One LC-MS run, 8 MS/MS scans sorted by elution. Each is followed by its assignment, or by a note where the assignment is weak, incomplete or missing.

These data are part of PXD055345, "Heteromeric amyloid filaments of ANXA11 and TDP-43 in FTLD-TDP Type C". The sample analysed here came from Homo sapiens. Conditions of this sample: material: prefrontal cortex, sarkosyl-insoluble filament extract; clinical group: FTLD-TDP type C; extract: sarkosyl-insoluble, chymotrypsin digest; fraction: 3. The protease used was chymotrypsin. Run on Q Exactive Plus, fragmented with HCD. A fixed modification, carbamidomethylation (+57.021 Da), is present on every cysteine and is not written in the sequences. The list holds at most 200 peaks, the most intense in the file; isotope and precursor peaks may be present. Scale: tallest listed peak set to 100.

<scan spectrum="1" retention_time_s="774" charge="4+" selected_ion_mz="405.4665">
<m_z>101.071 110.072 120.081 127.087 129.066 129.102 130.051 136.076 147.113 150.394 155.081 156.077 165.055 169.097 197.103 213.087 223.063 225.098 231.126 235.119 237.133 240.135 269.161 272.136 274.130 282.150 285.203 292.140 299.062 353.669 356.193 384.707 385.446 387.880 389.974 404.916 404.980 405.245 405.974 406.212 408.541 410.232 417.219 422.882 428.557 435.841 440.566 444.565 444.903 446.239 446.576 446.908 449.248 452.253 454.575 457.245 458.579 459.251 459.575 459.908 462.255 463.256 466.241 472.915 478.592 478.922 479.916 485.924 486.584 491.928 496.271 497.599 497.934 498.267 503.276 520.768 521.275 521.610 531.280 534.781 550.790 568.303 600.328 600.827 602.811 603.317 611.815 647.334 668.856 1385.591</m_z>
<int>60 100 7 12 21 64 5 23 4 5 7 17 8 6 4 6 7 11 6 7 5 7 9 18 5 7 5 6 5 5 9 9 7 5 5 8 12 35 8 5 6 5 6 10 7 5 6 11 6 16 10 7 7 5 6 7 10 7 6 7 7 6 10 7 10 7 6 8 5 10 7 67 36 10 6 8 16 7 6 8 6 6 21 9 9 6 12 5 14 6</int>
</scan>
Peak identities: 269.161 is y2; 356.193 is y3; 457.245 is y4; 550.790 is y10(2+); 600.328 is y11(2+); 668.856 is y12(2+); 446.239 is y12(3+); 478.592 is y13(3+); 497.599 is y14(3+); 521.275 is y15(3+); 129.066 is b2; 531.280 is b11(2+); 101.071 is a2; 127.087 is internal GP-CO; 155.081 is internal GP; 197.103 is internal SH-CO; 225.098 is internal SH; 235.119 is internal PH; 237.133 is internal HV; 285.203 is internal KR; 292.140 is internal GPH; 110.072 is imm(H); 446.576 is y12(3+) 13C; 446.908 is y12(3+) 13C2; 478.922 is y13(3+) 13C; 497.934 is y14(3+) 13C; 498.267 is y14(3+) 13C2; 521.610 is y15(3+) 13C; 600.827 is y11(2+) 13C
Candidates, best first:
1. GAGPHVKRGSNTTSHL 0.98
Elemental formula: C67H111N25O22 | Mass error: +2.1 ppm | Share of listed intensity explained: 48% | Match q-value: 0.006

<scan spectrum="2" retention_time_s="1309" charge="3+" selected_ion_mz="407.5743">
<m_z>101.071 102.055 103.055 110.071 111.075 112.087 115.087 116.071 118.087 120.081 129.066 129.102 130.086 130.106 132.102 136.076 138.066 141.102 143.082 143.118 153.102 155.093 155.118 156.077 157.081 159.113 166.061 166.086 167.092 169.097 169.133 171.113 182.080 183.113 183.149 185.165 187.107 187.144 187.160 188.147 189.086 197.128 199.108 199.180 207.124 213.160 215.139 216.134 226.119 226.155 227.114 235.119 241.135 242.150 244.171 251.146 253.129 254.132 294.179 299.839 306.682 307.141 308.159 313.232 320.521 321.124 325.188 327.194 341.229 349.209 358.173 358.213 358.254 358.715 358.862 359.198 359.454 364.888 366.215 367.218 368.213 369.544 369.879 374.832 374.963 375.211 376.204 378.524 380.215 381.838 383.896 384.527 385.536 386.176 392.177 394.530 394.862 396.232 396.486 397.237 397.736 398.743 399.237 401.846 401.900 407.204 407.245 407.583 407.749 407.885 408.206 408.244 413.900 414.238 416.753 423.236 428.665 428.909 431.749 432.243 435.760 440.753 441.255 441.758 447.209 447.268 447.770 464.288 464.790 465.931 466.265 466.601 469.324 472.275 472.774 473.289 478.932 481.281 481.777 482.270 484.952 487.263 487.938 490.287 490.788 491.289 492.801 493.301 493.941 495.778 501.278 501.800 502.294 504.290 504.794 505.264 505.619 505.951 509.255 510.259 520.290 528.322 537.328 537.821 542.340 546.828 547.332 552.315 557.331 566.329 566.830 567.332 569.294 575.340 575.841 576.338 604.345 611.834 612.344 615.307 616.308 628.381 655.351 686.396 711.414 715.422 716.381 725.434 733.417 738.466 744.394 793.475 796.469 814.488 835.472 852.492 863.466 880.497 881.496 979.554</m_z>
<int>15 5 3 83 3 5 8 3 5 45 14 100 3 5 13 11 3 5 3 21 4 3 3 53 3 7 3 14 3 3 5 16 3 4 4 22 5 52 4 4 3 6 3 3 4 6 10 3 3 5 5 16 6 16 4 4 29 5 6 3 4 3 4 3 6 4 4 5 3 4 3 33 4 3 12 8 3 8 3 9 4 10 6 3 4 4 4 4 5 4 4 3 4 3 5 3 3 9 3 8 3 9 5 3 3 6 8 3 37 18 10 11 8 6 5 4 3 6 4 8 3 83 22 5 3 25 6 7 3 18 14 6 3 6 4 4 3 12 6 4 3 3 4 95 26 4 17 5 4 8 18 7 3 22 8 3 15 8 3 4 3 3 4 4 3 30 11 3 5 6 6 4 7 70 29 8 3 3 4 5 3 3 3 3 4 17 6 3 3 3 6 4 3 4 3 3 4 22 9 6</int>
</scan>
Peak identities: 166.086 is y1; 294.179 is y2; 566.329 is y5; 880.497 is y8; 440.753 is y8(2+); 490.287 is y9(2+); 327.194 is y9(3+); 546.828 is y10(2+); 364.888 is y10(3+); 575.340 is y11(2+); 383.896 is y11(3+); 129.066 is b2; 242.150 is b3; 528.322 is b11(2+); 863.466 is y8-NH3; 431.749 is y8-H2O(2+); 432.243 is y8-NH3(2+); 537.821 is y10-H2O(2+); 481.281 is b6-H2O; 101.071 is a2; 401.900 is precursor-NH3(3+); 112.087 is imm(R-NH3); 120.081 is imm(F); 441.255 is y8(2+) 13C; 441.758 is y8(2+) 13C2; 490.788 is y9(2+) 13C; 491.289 is y9(2+) 13C2; 547.332 is y10(2+) 13C; 567.332 is y5 13C; 575.841 is y11(2+) 13C; 576.338 is y11(2+) 13C2; 881.496 is y8 13C
Candidates, best first:
1. AGLVSARKGSKF 0.98
Elemental formula: C54H93N17O15 | Mass error: -2.2 ppm | Share of listed intensity explained: 31% | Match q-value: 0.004

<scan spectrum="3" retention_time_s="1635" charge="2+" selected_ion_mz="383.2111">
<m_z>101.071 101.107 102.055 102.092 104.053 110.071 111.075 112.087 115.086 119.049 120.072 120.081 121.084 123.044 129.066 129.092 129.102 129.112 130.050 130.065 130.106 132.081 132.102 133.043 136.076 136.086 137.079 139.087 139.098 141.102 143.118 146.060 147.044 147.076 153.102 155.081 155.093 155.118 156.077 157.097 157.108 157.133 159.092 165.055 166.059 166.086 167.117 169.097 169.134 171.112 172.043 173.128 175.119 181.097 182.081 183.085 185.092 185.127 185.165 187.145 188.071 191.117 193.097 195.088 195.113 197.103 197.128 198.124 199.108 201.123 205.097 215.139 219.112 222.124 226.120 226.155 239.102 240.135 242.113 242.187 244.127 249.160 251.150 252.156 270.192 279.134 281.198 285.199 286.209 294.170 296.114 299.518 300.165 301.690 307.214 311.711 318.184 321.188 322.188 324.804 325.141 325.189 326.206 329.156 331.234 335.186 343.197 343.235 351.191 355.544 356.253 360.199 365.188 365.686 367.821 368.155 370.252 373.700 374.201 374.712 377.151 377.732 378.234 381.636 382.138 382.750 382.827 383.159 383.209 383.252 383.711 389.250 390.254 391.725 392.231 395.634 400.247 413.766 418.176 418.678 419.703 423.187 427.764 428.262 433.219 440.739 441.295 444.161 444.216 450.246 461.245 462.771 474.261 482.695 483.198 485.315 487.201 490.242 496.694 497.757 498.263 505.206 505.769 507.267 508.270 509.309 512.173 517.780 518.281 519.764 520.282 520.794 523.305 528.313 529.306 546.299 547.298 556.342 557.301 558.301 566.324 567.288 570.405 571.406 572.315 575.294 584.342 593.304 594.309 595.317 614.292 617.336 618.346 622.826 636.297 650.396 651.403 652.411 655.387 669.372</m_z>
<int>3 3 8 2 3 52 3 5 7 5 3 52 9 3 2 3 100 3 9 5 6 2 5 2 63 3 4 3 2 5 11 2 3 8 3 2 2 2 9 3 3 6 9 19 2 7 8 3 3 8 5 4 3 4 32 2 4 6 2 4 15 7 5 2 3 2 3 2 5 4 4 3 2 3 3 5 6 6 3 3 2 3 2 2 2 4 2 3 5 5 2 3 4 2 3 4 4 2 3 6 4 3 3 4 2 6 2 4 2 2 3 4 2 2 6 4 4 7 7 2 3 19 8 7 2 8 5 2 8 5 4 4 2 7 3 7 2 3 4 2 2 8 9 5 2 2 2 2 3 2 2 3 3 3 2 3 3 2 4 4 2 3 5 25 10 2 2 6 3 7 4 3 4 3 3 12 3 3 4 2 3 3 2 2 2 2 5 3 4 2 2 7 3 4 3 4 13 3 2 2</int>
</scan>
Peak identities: no ion series assigned
Candidates, best first: no reliable match

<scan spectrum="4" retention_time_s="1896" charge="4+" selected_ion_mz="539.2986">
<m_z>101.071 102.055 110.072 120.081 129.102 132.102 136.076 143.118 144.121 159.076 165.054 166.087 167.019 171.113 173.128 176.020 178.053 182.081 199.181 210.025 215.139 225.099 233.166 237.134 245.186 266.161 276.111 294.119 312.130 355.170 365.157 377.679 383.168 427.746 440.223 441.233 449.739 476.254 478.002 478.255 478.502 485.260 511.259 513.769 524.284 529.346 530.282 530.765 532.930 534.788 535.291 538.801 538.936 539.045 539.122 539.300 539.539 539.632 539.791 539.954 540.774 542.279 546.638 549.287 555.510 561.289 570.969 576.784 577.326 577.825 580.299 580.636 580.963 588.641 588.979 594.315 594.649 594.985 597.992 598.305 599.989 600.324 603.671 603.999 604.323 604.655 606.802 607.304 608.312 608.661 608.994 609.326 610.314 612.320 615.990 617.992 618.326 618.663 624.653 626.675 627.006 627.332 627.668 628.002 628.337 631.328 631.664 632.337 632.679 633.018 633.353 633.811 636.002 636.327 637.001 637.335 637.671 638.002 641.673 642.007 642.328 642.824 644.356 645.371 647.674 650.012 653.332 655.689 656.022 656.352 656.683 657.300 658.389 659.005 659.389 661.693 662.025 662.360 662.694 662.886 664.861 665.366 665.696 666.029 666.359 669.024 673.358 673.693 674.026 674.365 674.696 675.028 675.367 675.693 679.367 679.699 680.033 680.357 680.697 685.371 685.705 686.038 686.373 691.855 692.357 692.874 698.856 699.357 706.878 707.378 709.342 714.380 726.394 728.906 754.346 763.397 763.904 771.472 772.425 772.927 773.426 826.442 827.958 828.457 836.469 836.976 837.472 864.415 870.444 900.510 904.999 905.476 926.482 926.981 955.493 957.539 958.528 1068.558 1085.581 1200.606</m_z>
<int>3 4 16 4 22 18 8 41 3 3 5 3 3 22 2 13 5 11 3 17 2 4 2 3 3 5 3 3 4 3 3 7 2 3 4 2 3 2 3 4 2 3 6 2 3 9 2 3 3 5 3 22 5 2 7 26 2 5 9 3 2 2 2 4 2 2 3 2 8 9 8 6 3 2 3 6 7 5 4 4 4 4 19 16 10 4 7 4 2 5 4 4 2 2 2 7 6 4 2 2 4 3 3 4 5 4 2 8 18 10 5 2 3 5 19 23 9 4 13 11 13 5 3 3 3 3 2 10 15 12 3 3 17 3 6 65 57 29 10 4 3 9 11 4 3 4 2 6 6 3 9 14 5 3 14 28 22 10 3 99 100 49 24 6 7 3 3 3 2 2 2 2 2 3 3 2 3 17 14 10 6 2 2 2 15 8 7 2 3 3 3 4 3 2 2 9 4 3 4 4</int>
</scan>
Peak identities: no ion series assigned
Candidates, best first: unknown

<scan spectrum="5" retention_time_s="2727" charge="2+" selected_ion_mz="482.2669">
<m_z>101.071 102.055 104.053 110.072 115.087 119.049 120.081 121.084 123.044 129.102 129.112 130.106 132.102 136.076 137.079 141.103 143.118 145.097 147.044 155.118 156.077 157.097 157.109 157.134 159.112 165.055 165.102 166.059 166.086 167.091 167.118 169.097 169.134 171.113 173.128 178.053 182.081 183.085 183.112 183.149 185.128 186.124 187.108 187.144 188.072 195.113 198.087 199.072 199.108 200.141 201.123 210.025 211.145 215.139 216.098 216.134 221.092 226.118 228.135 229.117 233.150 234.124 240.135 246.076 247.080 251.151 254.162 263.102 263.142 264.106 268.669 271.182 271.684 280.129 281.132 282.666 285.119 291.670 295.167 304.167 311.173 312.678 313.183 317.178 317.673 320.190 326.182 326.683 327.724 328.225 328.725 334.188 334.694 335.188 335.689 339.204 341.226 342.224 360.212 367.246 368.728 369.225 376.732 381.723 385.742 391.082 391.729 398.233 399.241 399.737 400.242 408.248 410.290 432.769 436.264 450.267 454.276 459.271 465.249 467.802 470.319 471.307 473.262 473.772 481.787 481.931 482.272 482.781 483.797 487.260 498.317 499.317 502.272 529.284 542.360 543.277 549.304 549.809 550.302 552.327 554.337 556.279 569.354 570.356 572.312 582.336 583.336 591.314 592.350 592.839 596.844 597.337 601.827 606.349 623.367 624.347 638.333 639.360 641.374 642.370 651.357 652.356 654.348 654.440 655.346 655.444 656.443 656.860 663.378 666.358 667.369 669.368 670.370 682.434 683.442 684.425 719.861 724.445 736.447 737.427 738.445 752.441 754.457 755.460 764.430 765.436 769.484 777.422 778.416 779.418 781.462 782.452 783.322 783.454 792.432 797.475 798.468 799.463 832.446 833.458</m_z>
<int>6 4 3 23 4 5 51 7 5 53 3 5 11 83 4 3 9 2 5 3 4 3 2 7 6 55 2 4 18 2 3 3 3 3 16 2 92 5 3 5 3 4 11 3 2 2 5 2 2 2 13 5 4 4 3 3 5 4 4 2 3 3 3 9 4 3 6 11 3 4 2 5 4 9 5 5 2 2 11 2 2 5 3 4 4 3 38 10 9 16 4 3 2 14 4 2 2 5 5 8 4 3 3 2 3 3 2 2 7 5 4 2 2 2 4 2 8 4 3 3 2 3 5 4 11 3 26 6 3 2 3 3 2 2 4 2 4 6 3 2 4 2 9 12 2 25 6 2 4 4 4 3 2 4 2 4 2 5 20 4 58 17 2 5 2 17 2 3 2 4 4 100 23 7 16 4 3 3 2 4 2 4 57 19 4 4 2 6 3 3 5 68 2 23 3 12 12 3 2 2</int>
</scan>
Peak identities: 182.081 is y1; 295.167 is y2; 254.162 is b2; 367.246 is b3; 454.276 is b4; 582.336 is b5; 291.670 is b5(2+); 669.368 is b6; 335.188 is b6(2+); 782.452 is b7; 391.729 is b7(2+); 436.264 is b4-H2O; 282.666 is b5-H2O(2+); 651.357 is b6-H2O; 326.182 is b6-H2O(2+); 129.112 is a1; 554.337 is a5; 641.374 is a6; 754.457 is a7; 473.262 is precursor-H2O(2+); 173.128 is internal LS-CO; 183.112 is internal LS-H2O; 183.149 is internal PL-CO; 198.087 is internal SQ-H2O; 201.123 is internal LS; 211.145 is internal PL; 216.098 is internal SQ; 101.071 is imm(Q); 136.076 is imm(Y); 137.079 is imm(Y) 13C; 183.085 is y1 13C; 326.683 is b6-H2O(2+) 13C; 335.689 is b6(2+) 13C; 583.336 is b5 13C; 652.356 is b6-H2O 13C; 670.370 is b6 13C; 755.460 is a7 13C; 783.454 is b7 13C
Candidates, best first:
1. RPLSQSLY 0.95
Elemental formula: C43H70N12O13 | Mass error: +0.7 ppm | Share of listed intensity explained: 47% | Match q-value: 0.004

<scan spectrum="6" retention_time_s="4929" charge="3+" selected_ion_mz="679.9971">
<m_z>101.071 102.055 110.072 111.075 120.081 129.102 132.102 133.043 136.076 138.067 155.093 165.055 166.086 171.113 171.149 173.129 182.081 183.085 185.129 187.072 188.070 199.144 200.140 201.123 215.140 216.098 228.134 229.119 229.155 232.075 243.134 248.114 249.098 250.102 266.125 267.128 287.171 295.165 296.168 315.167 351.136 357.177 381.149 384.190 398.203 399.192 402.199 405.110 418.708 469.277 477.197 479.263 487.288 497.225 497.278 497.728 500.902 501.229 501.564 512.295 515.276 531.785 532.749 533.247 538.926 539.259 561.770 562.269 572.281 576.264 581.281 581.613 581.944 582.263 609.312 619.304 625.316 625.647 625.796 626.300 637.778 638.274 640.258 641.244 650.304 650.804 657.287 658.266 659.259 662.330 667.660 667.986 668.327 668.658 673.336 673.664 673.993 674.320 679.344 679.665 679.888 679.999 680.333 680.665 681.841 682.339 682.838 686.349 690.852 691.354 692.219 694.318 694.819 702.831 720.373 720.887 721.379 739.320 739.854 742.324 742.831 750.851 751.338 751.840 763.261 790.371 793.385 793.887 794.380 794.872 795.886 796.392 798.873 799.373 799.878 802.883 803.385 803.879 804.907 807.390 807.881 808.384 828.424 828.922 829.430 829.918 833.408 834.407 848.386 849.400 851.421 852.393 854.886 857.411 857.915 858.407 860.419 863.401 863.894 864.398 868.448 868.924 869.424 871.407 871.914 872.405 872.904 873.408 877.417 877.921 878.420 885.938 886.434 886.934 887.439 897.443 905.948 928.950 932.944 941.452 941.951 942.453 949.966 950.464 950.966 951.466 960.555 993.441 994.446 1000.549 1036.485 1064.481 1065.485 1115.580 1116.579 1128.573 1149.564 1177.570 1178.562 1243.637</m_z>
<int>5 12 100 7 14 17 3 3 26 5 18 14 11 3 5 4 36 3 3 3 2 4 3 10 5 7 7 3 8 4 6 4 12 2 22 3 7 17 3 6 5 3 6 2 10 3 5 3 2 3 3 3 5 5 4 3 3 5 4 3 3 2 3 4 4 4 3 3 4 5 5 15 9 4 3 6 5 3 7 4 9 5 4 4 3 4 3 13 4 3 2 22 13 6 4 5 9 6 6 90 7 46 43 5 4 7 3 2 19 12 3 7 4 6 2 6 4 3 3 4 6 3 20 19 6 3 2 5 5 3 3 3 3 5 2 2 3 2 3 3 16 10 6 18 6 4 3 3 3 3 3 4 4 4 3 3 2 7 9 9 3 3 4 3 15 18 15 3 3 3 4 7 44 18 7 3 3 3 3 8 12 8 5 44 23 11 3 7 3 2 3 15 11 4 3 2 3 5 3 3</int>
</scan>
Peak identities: no ion series assigned
Candidates, best first: unassigned

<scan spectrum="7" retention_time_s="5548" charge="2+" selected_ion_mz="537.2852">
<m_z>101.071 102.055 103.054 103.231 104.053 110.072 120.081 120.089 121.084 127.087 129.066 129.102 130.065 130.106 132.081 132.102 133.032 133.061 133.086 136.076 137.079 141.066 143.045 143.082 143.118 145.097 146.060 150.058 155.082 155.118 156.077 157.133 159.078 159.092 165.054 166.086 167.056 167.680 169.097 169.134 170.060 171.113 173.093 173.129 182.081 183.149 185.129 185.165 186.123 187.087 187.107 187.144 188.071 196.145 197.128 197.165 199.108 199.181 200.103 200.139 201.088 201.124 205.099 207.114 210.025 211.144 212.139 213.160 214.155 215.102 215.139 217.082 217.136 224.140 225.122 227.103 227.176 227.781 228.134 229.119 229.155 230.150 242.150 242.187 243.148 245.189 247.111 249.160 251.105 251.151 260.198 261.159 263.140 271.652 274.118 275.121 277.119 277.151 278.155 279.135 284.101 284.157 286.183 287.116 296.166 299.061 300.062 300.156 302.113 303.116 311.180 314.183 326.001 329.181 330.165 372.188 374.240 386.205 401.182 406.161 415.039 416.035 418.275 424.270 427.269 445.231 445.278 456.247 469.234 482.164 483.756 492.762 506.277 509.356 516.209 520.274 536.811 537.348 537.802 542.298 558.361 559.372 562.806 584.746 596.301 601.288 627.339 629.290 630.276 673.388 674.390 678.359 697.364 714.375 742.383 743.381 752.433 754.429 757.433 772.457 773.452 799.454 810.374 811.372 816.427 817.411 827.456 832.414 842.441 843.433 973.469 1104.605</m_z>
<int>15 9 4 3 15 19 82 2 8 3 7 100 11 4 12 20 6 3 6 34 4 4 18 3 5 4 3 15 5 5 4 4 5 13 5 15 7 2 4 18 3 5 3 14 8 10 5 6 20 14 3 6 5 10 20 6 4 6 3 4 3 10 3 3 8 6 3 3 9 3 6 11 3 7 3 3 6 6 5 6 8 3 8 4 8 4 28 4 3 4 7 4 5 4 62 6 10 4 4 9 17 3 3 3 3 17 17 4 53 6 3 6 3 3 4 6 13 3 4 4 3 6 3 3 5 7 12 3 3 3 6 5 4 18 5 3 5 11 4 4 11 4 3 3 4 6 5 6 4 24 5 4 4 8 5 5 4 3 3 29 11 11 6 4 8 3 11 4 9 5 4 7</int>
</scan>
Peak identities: 132.102 is y1; 260.198 is y2; 374.240 is y4; 445.278 is y5; 558.361 is y6; 673.388 is y7; 772.457 is y8; 302.113 is b2; 401.182 is b3; 516.209 is b4; 629.290 is b5; 242.187 is y2-H2O; 284.101 is b2-H2O; 274.118 is a2; 242.150 is internal IAG; 300.156 is internal DIA; 314.183 is internal AGGK; 159.092 is imm(W); 275.121 is a2 13C; 303.116 is b2 13C; 674.390 is y7 13C
Candidates, best first:
1. DWVDIAGGKL 0.99
Elemental formula: C49H76N12O15 | Mass error: +0.5 ppm | Share of listed intensity explained: 21% | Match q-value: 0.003

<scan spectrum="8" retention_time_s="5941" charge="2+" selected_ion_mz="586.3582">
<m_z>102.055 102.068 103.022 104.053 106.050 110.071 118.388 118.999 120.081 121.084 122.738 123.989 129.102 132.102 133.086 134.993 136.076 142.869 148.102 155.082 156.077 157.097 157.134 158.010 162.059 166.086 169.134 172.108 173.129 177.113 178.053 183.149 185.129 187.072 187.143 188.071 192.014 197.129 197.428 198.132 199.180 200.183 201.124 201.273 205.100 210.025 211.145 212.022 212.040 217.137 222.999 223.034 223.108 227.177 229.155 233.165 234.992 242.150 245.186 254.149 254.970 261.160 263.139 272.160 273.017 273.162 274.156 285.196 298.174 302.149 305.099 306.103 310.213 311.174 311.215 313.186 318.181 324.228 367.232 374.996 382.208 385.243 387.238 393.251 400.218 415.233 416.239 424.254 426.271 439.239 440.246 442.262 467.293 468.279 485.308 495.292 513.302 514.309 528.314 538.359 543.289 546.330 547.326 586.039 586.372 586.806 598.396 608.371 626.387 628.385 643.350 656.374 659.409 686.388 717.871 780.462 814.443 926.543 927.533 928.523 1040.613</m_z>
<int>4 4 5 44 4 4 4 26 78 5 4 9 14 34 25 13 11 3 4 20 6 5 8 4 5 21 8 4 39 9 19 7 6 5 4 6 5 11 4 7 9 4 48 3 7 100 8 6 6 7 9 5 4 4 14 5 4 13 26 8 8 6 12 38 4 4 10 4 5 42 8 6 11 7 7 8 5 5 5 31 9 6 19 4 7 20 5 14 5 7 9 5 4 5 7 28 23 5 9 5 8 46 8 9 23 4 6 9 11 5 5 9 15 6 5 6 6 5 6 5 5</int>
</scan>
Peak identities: 132.102 is y1; 245.186 is y2; 546.330 is y5; 659.409 is y6; 185.129 is b2; 242.150 is b3; 400.218 is b5; 513.302 is b6; 626.387 is b7; 927.533 is b10; 1040.613 is b11; 227.177 is y2-H2O; 382.208 is b5-H2O; 495.292 is b6-H2O; 608.371 is b7-H2O; 157.134 is a2; 485.308 is a6; 598.396 is a7; 254.149 is internal LGT-H2O; 272.160 is internal LGT; 385.243 is internal TGII; 104.053 is imm(M); 273.162 is internal LGT 13C; 514.309 is b6 13C
Candidates, best first:
1. ALGTGIIVMALL 0.95
Elemental formula: C54H98N12O14S | Mass error: -2.4 ppm | Share of listed intensity explained: 26% | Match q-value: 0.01